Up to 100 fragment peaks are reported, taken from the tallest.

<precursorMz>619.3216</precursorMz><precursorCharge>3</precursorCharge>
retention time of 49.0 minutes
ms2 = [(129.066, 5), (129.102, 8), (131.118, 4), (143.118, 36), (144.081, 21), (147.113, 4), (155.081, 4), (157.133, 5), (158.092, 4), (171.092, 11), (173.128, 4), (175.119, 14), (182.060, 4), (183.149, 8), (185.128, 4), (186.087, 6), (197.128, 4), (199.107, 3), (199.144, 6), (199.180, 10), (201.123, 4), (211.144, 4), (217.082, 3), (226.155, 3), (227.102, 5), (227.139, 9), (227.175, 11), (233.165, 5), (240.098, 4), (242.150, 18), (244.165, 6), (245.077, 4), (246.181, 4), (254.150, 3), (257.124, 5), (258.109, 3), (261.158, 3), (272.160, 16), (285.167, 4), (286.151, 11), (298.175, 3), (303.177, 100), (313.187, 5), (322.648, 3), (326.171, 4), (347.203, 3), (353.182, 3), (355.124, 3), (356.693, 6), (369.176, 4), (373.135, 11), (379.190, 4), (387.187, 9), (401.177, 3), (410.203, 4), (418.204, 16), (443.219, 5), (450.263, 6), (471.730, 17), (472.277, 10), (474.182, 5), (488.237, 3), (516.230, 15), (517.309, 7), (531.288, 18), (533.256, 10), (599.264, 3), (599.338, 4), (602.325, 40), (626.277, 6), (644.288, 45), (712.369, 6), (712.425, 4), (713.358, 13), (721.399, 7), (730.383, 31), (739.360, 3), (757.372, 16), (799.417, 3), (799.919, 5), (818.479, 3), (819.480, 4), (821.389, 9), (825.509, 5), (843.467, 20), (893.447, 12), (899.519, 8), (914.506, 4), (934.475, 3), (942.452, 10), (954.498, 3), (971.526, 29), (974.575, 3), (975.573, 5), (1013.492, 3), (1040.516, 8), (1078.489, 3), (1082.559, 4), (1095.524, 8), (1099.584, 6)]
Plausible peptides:
* [+57.0215]-LTDEQIQGALQALDQR | 70%
Fragment ions:
ion	m/z
int. GA	129.066
a1	143.118
int. AL-CO	157.133
y1-NH3	158.092
y1	175.119
int. AL	185.128
int. QG	186.087
int. TD	217.082
int. EQ-H2O	240.098
int. QI	242.150
a2	244.165
int. DE	245.077
b2-H2O	254.150
int. QGA	257.124
int. EQ	258.109
b2	272.160
y2-H2O	285.167
y2-NH3	286.151
y2	303.177
int. ALQ	313.187
int. DEQ-H2O	355.124
y6-H2O++	356.693
b3-H2O	369.176
int. DEQ	373.135
b3	387.187
y3-NH3	401.177
y3	418.204
int. TDEQ	474.182
a4	488.237
b4	516.230
y4	531.288
y5	602.325
b5-H2O	626.277
b5	644.288
y6-H2O	712.369
y6-NH3	713.358
y6	730.383
b6-H2O	739.360
b6	757.372
y7	843.467
y8	914.506
b8	942.452
y9-NH3	954.498
y9	971.526
b9	1013.492
y10-NH3	1082.559
y10	1099.584

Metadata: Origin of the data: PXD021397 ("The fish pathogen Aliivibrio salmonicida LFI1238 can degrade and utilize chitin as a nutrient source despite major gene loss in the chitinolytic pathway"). Sample origin: Aliivibrio salmonicida LFI1238. Conditions of this sample: strain: LFI1238; medium: minimal medium with 1% beta-chitin as sole carbon source; time: mid-exponential phase. Digestion protease: trypsin. MS instrument: Q Exactive | fragmentation: HCD.